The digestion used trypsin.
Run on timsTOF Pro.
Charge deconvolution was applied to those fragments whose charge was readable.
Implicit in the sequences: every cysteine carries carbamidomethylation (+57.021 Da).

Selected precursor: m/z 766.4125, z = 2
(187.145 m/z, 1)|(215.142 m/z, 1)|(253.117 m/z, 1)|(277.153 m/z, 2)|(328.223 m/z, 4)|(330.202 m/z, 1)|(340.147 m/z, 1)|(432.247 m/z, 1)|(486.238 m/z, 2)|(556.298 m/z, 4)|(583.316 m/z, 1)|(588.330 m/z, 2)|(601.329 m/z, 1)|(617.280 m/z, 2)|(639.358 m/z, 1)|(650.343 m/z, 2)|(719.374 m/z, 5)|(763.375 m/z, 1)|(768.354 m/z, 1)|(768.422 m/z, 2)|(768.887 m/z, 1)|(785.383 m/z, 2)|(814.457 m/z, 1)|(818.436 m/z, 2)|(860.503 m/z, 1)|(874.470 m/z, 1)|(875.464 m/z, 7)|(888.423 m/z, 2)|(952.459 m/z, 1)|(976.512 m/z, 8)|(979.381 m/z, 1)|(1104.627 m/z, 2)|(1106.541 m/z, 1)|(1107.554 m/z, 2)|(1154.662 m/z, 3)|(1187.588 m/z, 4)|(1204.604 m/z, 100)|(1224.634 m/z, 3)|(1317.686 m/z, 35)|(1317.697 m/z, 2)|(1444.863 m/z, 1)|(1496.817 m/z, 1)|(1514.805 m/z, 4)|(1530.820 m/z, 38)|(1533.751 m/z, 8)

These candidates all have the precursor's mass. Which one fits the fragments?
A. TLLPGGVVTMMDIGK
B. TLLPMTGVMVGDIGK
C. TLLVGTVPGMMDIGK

Answer: B

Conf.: 99%
Assigned peaks: y4 = 432.247, y6 = 588.330, y7 = 719.374, y8 = 818.436, y9 = 875.464, y10 = 976.512, y11 = 1107.554, y12 = 1204.604, y13 = 1317.686, b2 = 215.142, b3 = 328.223, y12-17 = 1187.588, y13-18(2+) = 650.343, b6-18 = 639.358, a2 = 187.145, PMTGV internal = 486.238, PMTGVM internal = 617.280